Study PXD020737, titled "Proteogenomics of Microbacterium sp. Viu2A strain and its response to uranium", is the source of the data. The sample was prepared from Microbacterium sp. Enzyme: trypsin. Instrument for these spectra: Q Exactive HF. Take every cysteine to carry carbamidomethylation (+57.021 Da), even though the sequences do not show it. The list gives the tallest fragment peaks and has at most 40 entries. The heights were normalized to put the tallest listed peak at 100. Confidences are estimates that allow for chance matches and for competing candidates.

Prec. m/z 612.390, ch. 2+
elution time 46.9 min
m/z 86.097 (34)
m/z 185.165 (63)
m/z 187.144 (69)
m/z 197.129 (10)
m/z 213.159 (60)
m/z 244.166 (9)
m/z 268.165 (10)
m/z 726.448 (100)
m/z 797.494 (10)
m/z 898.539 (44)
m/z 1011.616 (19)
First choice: VLLTAPGKSPLK [0.90]
Elemental formula: C57H102N14O15 | Share of listed intensity explained: 75% | Order taken from the database: V1-L2, T4-A5, P6-K12
Fragment annotation:
y(7): 726.448
y(9): 898.539
y(10): 1011.616
b(2): 213.159
a(2): 185.165
Imm-L/I: 86.097